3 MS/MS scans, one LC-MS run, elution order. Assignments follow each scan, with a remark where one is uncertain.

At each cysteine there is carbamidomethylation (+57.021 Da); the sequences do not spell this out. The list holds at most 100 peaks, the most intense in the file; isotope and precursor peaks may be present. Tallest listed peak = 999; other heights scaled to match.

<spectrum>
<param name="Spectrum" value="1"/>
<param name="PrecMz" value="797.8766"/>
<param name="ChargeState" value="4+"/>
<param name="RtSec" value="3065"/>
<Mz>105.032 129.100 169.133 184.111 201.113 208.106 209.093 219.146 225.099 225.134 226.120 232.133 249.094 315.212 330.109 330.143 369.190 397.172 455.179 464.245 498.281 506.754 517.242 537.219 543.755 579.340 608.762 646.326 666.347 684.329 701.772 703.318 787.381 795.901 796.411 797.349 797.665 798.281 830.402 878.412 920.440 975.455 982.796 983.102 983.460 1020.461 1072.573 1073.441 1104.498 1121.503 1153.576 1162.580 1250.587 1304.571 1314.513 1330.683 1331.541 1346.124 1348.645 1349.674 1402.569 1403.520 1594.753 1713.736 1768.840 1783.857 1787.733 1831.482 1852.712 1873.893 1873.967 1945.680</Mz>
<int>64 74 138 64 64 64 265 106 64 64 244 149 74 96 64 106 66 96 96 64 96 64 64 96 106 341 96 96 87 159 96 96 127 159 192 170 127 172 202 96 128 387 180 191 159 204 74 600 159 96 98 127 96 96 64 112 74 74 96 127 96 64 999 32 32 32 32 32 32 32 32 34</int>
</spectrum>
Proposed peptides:
1. NKPSAPLTSHEPAM(ox)IPVAEEPDDS(ph)PIHGR (90%)
Assignments: 1594.753 = p++; 1073.441 = y_9; 975.455 = y_9-H3PO4; 579.340 = y_5; 226.120 = b_2-NH3; 982.796 = y_27+++; 795.901 = b_15++; 1104.498 = y_10-H3PO4; 787.381 = b_15-NH3++; 1162.580 = b_11; 1330.683 = b_13; 537.219 = y_9++; 701.772 = y_12++; 878.412 = y_8-H3PO4; 1304.571 = y_12-H3PO4; 1402.569 = y_12; 1331.541 = y_11; 1346.124 = y_24++; 225.134 = b_2-H2O; 1314.513 = y_11-NH3

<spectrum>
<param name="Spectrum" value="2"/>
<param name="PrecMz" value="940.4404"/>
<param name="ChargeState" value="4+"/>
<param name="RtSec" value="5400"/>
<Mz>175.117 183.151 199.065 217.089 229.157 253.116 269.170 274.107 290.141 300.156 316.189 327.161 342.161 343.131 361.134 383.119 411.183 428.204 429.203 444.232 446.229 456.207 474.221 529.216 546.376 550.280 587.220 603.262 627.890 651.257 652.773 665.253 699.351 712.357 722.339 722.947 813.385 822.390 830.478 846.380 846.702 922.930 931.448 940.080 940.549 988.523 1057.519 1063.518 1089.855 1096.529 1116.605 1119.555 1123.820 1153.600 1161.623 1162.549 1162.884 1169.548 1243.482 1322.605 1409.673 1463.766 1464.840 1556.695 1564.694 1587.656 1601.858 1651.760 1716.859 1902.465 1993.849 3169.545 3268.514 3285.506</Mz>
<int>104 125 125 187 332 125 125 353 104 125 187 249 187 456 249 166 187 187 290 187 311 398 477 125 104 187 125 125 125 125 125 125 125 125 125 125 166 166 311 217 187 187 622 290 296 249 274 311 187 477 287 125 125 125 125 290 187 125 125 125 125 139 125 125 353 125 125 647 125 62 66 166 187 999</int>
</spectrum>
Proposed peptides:
1. SGESLPQTSDLGNHSNTTTGGSS(ph)PLHQSAAGISLVDR (40%)
2. SGESLPQTSDLGNHSNTTTGGS(ph)SPLHQSAAGISLVDR (15%)
3. SGESLPQTSDLGNHS(ph)NTTTGGSSPLHQSAAGISLVDR (10%)
4. SGESLPQTSDLGNHSNTT(ph)TGGSSPLHQSAAGISLVDR (10%)
5. something else (25%)
Assignments, assuming the first: 3285.506 = y_32; 474.221 = b_5; 343.131 = b_4-H2O; 456.207 = b_5-H2O; 274.107 = b_3; 830.478 = y_8; 1162.549 = y_34+++; 1116.605 = y_11; 361.134 = b_4; 988.523 = y_10; 550.280 = y_11-NH3++; 1162.884 = y_34+++ isotope; 3268.514 = y_32-NH3; 1463.766 = y_14; 1119.555 = y_23-H3PO4++; 1322.605 = y_26++; 175.117 = y_1; 290.141 = y_2

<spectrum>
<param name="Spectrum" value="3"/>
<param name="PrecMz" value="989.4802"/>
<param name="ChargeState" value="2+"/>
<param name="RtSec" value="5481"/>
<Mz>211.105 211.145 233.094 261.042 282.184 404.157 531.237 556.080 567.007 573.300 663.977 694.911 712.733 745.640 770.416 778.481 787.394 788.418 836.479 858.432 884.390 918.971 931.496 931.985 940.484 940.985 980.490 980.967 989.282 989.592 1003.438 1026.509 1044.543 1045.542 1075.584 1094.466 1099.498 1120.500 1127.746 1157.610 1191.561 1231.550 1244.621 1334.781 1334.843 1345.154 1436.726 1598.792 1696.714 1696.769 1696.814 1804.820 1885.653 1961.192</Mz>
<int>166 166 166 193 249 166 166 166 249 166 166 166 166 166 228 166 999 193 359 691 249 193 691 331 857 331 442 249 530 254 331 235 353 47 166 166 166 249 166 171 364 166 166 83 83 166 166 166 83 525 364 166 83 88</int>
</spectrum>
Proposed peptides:
1. PLAPSTS(ph)SLSVAPAESEVR (25%)
2. PLAPSTSS(ph)LSVAPAESEVR (20%)
3. PLAPS(ph)TSSLSVAPAESEVR (20%)
4. PLAPST(ph)SSLSVAPAESEVR (15%)
5. something else (20%)
Assignments, assuming the first: 787.394 = y_7; 940.484 = p-H3PO4++; 858.432 = y_8; 1696.769 = y_16; 980.490 = p-H2O++; 1191.561 = b_12; 1044.543 = y_10; 940.985 = p-H3PO4++ isotope; 1003.438 = b_10-H2O; 282.184 = b_3; 980.967 = p-NH3++; 1026.509 = y_10-H2O; 1157.610 = y_11; 1598.792 = y_16-H3PO4; 211.145 = b_2; 1045.542 = y_10 isotope

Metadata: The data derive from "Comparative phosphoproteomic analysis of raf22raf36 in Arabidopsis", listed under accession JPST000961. Species of origin: Arabidopsis thaliana. The study examines how the Raf-like kinases Raf36 and Raf22, which act downstream of SnRK2 kinases, shape abscisic acid (ABA) signalling in Arabidopsis. Phosphoproteomes of wild-type and raf22raf36-1 double mutant plants were compared to find proteins phosphorylated downstream of these kinases. Digestion was done with trypsin. Acquired on TripleTOF 5600.